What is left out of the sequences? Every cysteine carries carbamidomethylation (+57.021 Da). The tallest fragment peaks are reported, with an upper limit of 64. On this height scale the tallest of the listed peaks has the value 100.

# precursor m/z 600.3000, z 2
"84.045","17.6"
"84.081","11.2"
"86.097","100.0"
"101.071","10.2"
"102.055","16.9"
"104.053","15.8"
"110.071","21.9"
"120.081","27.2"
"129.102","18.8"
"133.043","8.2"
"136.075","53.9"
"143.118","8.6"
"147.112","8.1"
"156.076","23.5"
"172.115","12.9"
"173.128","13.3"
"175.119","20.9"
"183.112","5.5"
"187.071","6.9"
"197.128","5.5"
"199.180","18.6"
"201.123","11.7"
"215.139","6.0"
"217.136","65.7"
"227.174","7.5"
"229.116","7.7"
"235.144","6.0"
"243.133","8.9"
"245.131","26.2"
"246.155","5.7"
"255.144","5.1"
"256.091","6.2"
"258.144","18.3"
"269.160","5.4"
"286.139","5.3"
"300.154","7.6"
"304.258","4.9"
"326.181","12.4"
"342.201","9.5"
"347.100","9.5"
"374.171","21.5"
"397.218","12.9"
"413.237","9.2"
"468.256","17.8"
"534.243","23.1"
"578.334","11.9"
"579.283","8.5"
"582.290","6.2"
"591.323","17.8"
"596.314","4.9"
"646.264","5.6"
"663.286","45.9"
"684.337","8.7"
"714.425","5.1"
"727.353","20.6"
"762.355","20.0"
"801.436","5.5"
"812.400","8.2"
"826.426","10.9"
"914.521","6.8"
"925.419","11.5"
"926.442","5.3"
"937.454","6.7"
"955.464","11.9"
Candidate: MLEVMQAAGLH
ID confidence: 99%
Other candidates: nothing close
PTMs: none
Formula: C51H86N14O15S2
Calculated mass: 1198.5839 Da
Matched intensity: 49%
Bonds covered: 9 of 10
Protein's organism: Toxoplasma gondii
Measured neutral mass: 1198.585 Da
Residues the ladder does not order: M1-L2
Ions assigned:
y1	156.08
y2	269.16
y3	326.18
y4	397.22
y5	468.26
y6	596.31
y7	727.35
y8	826.43
y9	955.46
b2	245.13
b3	374.17
y6-NH3	579.28
y9-H2O	937.45
a2	217.14
internal-EV-CO	201.12
internal-LE-CO	215.14
internal-EV	229.12
internal-LE	243.13
internal-LEV	342.20
Imm-E-H2O	84.05
Imm-L/I	86.10
Imm-Q	101.07
Imm-E	102.06
Imm-M	104.05
Imm-H	110.07

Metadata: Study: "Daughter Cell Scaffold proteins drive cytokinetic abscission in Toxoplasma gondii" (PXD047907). This one is from Toxoplasma gondii GT1. Experimental condition: material: tachyzoites. Proteolysis was carried out with trypsin. MS/MS acquired on Q Exactive.